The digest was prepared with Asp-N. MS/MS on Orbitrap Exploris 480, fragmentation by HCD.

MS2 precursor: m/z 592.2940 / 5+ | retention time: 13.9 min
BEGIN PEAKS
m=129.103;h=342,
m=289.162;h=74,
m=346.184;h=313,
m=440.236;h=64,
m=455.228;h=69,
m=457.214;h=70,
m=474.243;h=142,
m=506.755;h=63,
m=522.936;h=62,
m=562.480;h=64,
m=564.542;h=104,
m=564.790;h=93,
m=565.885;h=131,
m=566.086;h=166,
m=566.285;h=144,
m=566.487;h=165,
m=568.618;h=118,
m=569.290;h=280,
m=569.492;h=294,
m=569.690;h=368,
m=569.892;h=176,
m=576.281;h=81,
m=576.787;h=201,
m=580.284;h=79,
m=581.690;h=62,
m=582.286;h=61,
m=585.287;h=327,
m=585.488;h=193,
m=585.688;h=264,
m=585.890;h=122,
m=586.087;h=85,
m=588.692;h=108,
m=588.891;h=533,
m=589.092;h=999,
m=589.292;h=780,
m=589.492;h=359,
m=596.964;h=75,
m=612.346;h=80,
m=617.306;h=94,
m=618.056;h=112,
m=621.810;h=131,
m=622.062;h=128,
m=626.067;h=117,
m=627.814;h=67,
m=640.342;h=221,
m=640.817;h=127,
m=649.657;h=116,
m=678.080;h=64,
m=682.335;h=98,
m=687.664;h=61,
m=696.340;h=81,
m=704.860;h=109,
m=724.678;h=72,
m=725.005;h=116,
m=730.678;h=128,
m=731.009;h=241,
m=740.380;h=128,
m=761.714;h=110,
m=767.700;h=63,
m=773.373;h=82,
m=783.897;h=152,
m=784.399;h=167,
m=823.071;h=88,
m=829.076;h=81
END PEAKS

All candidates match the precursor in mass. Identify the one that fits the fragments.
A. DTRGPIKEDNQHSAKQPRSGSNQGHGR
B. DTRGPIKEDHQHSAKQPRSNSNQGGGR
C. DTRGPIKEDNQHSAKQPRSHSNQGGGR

Final answer: C, DTRGPIKEDNQHSAKQPRSHSNQGGGR. The number of matched b and y ions is 14 for A, 9 for B and 18 for C.

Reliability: 0.99
Interpreted peaks: 289.162 is y3, 346.184 is y4, 440.236 is b8-H2O²⁺, 457.214 is y5-NH3, 474.243 is y5, 506.755 is b9²⁺, 522.936 is y15³⁺, 568.618 is y16³⁺, 569.290 is y26⁵⁺, 569.492 is y26⁵⁺ iso1, 569.690 is y26⁵⁺ iso2, 569.892 is y26⁵⁺ iso3, 576.787 is y11²⁺, 588.692 is p-H2O⁵⁺, 588.891 is p-NH3⁵⁺, 589.092 is p-NH3⁵⁺ iso1, 589.292 is p-NH3⁵⁺ iso2, 589.492 is p-NH3⁵⁺ iso3, 612.346 is a6, 627.814 is b11²⁺, 640.342 is b6, 640.817 is y12²⁺, 687.664 is y19³⁺, 696.340 is b12²⁺, 704.860 is y13²⁺, 730.678 is y20³⁺, 731.009 is y20³⁺ iso1, 740.380 is y14²⁺, 761.714 is b20³⁺, 773.373 is y21³⁺, 783.897 is y15²⁺, 784.399 is y15²⁺ iso1